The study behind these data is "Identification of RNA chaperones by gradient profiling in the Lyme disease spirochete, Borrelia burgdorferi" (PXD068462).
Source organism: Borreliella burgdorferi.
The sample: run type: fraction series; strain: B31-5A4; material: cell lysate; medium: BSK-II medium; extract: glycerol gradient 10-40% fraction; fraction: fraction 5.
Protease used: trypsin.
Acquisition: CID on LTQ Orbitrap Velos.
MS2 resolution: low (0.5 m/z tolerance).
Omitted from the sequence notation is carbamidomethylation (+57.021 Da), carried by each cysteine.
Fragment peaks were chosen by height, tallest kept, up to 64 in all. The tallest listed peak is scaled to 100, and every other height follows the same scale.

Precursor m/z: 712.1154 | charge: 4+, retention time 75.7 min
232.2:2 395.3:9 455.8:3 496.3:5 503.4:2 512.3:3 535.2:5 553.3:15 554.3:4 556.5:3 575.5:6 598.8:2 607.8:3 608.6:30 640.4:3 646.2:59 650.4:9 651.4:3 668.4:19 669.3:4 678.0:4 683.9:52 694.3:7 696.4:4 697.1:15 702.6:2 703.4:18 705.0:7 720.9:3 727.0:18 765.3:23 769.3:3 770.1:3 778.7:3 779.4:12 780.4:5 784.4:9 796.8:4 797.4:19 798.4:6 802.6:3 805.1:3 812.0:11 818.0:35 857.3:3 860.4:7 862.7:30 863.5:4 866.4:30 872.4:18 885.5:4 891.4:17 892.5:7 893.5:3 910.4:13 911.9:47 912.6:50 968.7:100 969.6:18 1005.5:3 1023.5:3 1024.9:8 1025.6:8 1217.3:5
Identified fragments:
232.2  y2
395.3  y3
496.3  y4
553.3  y5
668.4  y6
797.4  y7
910.4  y8
455.8  y8++
1023.5  y9
512.3  y9++
784.4  b7
556.5  b10++
705.0  b13++
805.1  b15++
862.7  b16++
911.9  b17++
608.6  b17+++
968.7  b18++
646.2  b18+++
683.9  b19+++
727.0  b20+++
765.3  b21+++
818.0  b23+++
872.4  b24+++
891.4  b25+++
535.2  y5-H2O
650.4  y6-H2O
779.4  y7-H2O
1005.5  y9-H2O
554.3  y5 iso1
651.4  y6-H2O iso1
669.3  y6 iso1
798.4  y7 iso1
Hits:
* ARQIIDSRGNPTVEADVILEDGTYGR (0.99)
Modified residues: none
Molecular formula: C120H197N37O43
Calculated mass: 2844.4366 Da
Mass error: -1.4 ppm
Share of listed intensity explained: 70%
Bonds covered: 14 of 25
Taxon: Borreliella burgdorferi